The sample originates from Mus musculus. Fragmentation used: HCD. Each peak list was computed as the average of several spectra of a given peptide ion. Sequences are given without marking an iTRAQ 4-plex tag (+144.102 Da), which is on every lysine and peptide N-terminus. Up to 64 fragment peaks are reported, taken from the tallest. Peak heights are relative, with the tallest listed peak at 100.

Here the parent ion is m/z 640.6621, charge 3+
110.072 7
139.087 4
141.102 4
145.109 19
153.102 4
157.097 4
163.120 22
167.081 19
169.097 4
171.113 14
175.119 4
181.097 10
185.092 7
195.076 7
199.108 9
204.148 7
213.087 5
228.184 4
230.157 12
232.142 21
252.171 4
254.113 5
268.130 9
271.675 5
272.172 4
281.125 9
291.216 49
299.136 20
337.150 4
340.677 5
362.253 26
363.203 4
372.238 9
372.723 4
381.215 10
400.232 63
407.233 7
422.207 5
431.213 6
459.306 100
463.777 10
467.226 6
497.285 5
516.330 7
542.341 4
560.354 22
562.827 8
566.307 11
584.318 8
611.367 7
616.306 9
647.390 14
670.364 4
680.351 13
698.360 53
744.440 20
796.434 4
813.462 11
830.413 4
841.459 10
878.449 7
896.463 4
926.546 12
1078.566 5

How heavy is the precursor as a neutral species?
By the relation M = (m/z − 1.00728) × 3, M is 1918.964 Da.

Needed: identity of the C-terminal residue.
Lysine, K.

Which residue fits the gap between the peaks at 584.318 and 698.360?
Spacing 114.042 -> asparagine (N), residue mass 114.043.

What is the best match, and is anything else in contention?
SPAPSNPTLS[Phospho]PSTPAK
Confidence: confident

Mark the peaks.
[(291.216, "y1"), (362.253, "y2"), (459.306, "y3"), (230.157, "y3++"), (560.354, "y4"), (647.390, "y5"), (744.440, "y6"), (372.723, "y6++"), (232.142, "b1"), (400.232, "b3"), (497.285, "b4"), (584.318, "b5"), (698.360, "b6"), (896.463, "b8"), (542.341, "y4-H2O"), (271.675, "y4-H2O++"), (813.462, "y7-H3PO4"), (407.233, "y7-H3PO4++"), (926.546, "y8-H3PO4"), (463.777, "y8-H3PO4++"), (562.827, "y10-H3PO4++"), (566.307, "b5-H2O"), (680.351, "b6-H2O"), (878.449, "b8-H2O"), (1078.566, "b10-H3PO4"), (204.148, "a1"), (372.238, "a3"), (670.364, "a6"), (141.102, "internal PA-CO"), (157.097, "internal PS-CO"), (167.081, "internal PS-H2O"), (169.097, "internal PA"), (171.113, "internal PT-CO"), (181.097, "internal PT-H2O"), (185.092, "internal PS"), (199.108, "internal PT"), (281.125, "internal PSN-H2O"), (299.136, "internal PSN"), (467.226, "internal PAPSN"), (145.109, "whole tag")]

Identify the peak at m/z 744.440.
m/z 744.440: y6, the last 6 residues (PSTPAK), charge 1+.